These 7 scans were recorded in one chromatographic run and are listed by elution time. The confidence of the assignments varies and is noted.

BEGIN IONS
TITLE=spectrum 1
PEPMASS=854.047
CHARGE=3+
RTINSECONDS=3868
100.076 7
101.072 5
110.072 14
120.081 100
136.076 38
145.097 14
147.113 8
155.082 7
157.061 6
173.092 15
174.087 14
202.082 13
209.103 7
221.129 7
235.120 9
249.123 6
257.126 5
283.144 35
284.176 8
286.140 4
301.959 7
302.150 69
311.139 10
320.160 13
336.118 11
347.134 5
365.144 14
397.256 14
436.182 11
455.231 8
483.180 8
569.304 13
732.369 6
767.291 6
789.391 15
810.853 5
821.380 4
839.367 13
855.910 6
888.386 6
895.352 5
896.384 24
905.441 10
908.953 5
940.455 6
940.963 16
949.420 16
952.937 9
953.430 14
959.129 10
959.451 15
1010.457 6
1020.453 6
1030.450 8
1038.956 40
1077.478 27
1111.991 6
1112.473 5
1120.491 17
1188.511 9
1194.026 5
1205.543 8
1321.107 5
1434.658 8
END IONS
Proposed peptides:
- ATFYGDINGGETQQGAC[Carbamidomethyl]GYGDLHK as its M+1 isotope: almost certain, 99%
Bonds covered: 19 of 23 | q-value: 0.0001 | Precursor neutral mass: 2559.119 Da (M+1 peak)
Fragment annotation: 120.081 -> imm F, 302.150 -> b3-H2O, 1038.956 -> y20++, 136.076 -> imm Y, 283.144 -> internal FY-CO, 1077.478 -> y10, 896.384 -> y17++, 1120.491 -> y21++, 949.420 -> y8, 173.092 -> b2, 789.391 -> y7, 145.097 -> a2, 110.072 -> imm H, 397.256 -> y3, 569.304 -> y5, 839.367 -> y16++, 320.160 -> b3, 336.118 -> internal YGD, 311.139 -> internal FY, 952.937 -> y18++, 1188.511 -> y11-NH3, 1205.543 -> y11, 1030.450 -> y20-NH3++, 147.113 -> y1, 284.176 -> y2, 1434.658 -> y13, 221.129 -> internal TF-CO, 155.082 -> b2-H2O, 1020.453 -> y9, 249.123 -> internal TF, 1010.457 -> y19++, 732.369 -> y6, 1194.026 -> y22++, 101.072 -> imm Q, 257.126 -> internal QQ, 810.853 -> y15++, 286.140 -> internal GDI

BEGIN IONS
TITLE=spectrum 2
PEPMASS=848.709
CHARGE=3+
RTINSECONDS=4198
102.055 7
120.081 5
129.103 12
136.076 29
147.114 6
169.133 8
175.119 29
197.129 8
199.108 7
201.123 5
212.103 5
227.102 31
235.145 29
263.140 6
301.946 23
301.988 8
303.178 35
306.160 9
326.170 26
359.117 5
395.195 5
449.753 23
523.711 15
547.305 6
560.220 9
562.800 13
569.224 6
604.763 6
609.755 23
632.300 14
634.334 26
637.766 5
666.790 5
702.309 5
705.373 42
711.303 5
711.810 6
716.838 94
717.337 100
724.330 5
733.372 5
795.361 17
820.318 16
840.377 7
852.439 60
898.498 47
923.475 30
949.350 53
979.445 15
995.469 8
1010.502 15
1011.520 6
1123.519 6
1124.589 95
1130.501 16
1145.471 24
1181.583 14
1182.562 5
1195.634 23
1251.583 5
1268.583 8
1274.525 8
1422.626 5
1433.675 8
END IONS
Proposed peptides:
- M[Oxidation]EREEEEPVESGN[Deamidated]SAFASQLMR as its M+1 isotope: about even, 60%
- M[Oxidation]EREEEEPVESGNSAFASQLMR as its M+2 isotope: less likely, 30%
Precursor neutral mass: 2543.105 Da (M+1 peak)
Fragment annotation (best match): 852.439 -> y7, 949.350 -> b7, 705.373 -> y6, 923.475 -> y8, 175.119 -> y1, 634.334 -> y5, 326.170 -> internal EPV, 1145.471 -> b9, 820.318 -> b6, 1010.502 -> y9, 523.711 -> b8++, 306.160 -> y2, 1274.525 -> b10, 102.055 -> imm E, 547.305 -> y4, 1182.562 -> y11, 637.766 -> b10++, 120.081 -> imm F, 1251.583 -> y12-H2O

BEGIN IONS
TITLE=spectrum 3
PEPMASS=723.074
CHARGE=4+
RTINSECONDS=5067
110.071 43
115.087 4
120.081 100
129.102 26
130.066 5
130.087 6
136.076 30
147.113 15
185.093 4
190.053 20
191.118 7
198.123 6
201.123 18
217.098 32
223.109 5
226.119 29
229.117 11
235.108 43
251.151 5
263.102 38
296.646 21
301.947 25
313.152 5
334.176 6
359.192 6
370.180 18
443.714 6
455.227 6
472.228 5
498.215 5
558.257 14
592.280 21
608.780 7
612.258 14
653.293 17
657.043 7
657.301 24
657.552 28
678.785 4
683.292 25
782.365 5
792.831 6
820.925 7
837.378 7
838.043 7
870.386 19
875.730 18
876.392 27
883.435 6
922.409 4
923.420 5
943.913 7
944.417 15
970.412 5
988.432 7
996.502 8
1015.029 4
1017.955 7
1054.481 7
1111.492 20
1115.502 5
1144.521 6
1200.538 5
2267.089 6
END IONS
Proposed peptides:
- FDPQSAAHFFGVYDGHGGSQVANYC[Carbamidomethyl]R as its M+2 isotope: highly likely, 90%
Bonds covered: 11 of 25 | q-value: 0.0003 | Precursor neutral mass: 2888.267 Da (M+2 peak)
Fragment annotation: 120.081 -> imm F, 235.108 -> a2, 110.071 -> imm H, 263.102 -> b2, 136.076 -> imm Y, 226.119 -> internal PQ, 683.292 -> y5, 1111.492 -> y10, 870.386 -> y16++, 875.730 -> y24+++, 653.293 -> y12++, 944.417 -> y17++ isotope, 612.258 -> y4, 1054.481 -> y9, 943.913 -> y17++, 198.123 -> internal PQ-CO, 455.227 -> internal PQSAA, 782.365 -> y6, 498.215 -> y3, 313.152 -> internal PQS, 1200.538 -> y22++

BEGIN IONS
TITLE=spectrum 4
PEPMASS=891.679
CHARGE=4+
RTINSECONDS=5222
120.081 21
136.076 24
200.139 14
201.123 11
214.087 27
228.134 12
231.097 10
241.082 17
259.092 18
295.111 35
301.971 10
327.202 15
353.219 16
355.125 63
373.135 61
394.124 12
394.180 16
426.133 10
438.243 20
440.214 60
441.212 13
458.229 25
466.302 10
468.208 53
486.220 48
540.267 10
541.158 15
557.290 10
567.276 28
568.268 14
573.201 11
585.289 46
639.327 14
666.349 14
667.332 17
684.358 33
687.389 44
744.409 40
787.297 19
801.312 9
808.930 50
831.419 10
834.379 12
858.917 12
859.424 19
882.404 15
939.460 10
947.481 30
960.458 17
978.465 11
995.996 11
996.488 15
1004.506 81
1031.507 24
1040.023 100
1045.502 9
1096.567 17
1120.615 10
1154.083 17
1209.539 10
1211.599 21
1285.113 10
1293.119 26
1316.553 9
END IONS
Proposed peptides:
- EENIVVFM[Oxidation]YDDIANNYENPRPGTIINSPHGK as its M+1 isotope: almost certain, 99%
Bonds covered: 19 of 30 | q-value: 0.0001 | Precursor neutral mass: 3562.687 Da (M+1 peak)
Fragment annotation: 1040.023 -> y19++, 1004.506 -> y18++, 355.125 -> b3-H2O, 373.135 -> b3, 468.208 -> b4-H2O, 808.930 -> y15++, 486.220 -> b4, 585.289 -> b5, 687.389 -> y13++, 744.409 -> y14++, 295.111 -> internal FM[Oxidation], 684.358 -> b6, 947.481 -> y17++, 567.276 -> b5-H2O, 1293.119 -> y23++, 458.229 -> a4, 1031.507 -> y19-NH3++, 136.076 -> imm Y, 1211.599 -> y22++, 120.081 -> imm F, 438.243 -> y4, 259.092 -> b2, 667.332 -> b6-NH3, 1154.083 -> y21++, 241.082 -> b2-H2O, 1096.567 -> y20++, 960.458 -> y25+++, 394.180 -> internal VFM[Oxidation], 541.158 -> internal M[Oxidation]YDD, 327.202 -> internal NIV, 639.327 -> y6, 666.349 -> b6-H2O, 200.139 -> internal NI-CO, 568.268 -> b5-NH3, 228.134 -> internal NI, 394.124 -> internal YDD, 995.996 -> y18-NH3++, 978.465 -> b8, 573.201 -> internal FM[Oxidation]YD, 557.290 -> a5, 831.419 -> b7, 426.133 -> internal M[Oxidation]YD, 231.097 -> a2, 1120.615 -> y11

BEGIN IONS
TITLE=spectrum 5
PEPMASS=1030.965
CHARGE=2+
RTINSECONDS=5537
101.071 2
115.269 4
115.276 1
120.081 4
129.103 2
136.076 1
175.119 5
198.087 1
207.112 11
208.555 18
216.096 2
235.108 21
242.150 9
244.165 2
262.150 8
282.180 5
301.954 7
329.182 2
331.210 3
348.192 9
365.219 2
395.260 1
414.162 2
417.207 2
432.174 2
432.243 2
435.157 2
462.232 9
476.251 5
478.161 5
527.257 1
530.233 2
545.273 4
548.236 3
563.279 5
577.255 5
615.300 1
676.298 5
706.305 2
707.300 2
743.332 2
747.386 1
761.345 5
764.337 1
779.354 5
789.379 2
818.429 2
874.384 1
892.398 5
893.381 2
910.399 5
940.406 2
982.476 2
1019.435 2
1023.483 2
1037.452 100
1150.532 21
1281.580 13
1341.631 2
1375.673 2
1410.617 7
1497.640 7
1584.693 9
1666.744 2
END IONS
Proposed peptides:
- SFIQSSEMLPSFEDAESR as its M+1 isotope: almost certain, 99%
Bonds covered: 14 of 17 | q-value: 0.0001 | Precursor neutral mass: 2059.915 Da (M+1 peak)
Fragment annotation: 1037.452 -> y9, 1150.532 -> y10, 235.108 -> b2, 1281.580 -> y11, 207.112 -> a2, 1584.693 -> y14, 348.192 -> b3, 242.150 -> internal IQ, 462.232 -> y4, 262.150 -> y2, 1497.640 -> y13, 1410.617 -> y12, 910.399 -> b8, 476.251 -> b4, 892.398 -> b8-H2O, 779.354 -> b7, 761.345 -> b7-H2O, 563.279 -> b5, 175.119 -> y1, 577.255 -> y5, 120.081 -> imm F, 545.273 -> b5-H2O, 216.096 -> internal QS, 940.406 -> y8, 1019.435 -> y9-H2O, 435.157 -> internal SSEM, 1023.483 -> b9, 329.182 -> internal IQS, 101.071 -> imm Q, 893.381 -> b8-NH3, 432.174 -> internal QSSE, 706.305 -> y6, 198.087 -> internal QS-H2O

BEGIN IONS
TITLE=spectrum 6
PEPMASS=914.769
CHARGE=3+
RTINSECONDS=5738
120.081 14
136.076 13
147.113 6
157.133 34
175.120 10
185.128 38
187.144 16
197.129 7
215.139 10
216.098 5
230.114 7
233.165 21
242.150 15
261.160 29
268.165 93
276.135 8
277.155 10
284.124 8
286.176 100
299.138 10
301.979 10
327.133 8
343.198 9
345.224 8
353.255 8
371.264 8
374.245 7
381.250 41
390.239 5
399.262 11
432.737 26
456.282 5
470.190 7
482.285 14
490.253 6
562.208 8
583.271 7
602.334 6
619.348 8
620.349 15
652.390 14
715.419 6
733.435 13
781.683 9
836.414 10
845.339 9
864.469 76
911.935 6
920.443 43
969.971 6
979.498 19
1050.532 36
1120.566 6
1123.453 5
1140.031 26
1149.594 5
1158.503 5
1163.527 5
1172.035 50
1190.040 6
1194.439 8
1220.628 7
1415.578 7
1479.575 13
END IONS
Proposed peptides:
- LATINPRMEYSANDILSTESNNC[Carbamidomethyl]K as its M+1 isotope: less likely, 30%
Precursor neutral mass: 2741.285 Da (M+1 peak)
Fragment annotation: 286.176 -> b3, 268.165 -> b3-H2O, 1172.035 -> y20++, 381.250 -> b4-H2O, 185.128 -> b2, 157.133 -> a2, 136.076 -> imm Y, 399.262 -> b4, 836.414 -> b15-H2O++, 371.264 -> a4, 583.271 -> y10++, 470.190 -> y8++, 147.113 -> y1, 1163.527 -> y20-NH3++

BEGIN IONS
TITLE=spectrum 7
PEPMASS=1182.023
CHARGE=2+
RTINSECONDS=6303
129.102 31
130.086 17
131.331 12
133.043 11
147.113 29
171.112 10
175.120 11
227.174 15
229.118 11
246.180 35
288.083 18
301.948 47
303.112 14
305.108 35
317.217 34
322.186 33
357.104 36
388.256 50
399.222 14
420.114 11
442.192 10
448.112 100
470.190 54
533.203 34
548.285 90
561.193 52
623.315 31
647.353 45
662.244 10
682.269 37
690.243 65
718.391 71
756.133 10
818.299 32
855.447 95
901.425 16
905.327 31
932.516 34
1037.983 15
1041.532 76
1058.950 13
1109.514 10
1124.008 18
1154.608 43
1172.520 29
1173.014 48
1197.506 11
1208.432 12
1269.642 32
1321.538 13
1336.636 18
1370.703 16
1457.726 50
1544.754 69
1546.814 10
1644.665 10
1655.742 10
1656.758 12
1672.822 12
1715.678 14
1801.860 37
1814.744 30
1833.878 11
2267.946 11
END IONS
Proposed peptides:
- DGDC[Carbamidomethyl]IEQSSTDIWHAVC[Carbamidomethyl]AAVK as its M+1 isotope: almost certain, 99%
Bonds covered: 19 of 20 | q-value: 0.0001 | Precursor neutral mass: 2362.031 Da (M+1 peak)
Fragment annotation: 448.112 -> b4, 855.447 -> y8, 548.285 -> y5, 1041.532 -> y9, 718.391 -> y7, 1544.754 -> y14, 690.243 -> b6, 561.193 -> b5, 1457.726 -> y13, 388.256 -> y4, 1173.014 -> parent-NH3++, 647.353 -> y6, 1154.608 -> y10, 1801.860 -> y16, 246.180 -> y2, 533.203 -> a5, 317.217 -> y3, 1269.642 -> y11, 818.299 -> b7, 129.102 -> y1-H2O, 905.327 -> b8, 1814.744 -> b16, 1172.520 -> parent-H2O++, 147.113 -> y1, 288.083 -> b3, 1124.008 -> y20++, 130.086 -> y1-NH3, 901.425 -> y16++, 1370.703 -> y12, 1037.983 -> y18++, 1715.678 -> b15, 303.112 -> internal C[Carbamidomethyl]AA, 1058.950 -> b19++, 1321.538 -> b12, 1208.432 -> b11, 1672.822 -> y15, 420.114 -> a4, 133.043 -> imm C(cam), 229.118 -> internal DI, 1644.665 -> b14, 171.112 -> internal AV, 662.244 -> a6

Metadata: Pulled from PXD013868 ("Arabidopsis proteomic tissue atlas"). Species: Arabidopsis thaliana. Atlas of the proteome and phosphoproteome of 30 tissues of Arabidopsis thaliana Col-0, with protein complex profiling by size-exclusion chromatography in leaf, flower and root, and a seed protein chase experiment with cycloheximide or MG132 over 8 to 24 h. Each sample was deeply fractionated offline, so runs are fractions of samples. Experimental condition: strain: Columbia-0; genotype: wild type. Proteins were proteolysed with trypsin. How were the spectra acquired? On Q Exactive HF, using HCD.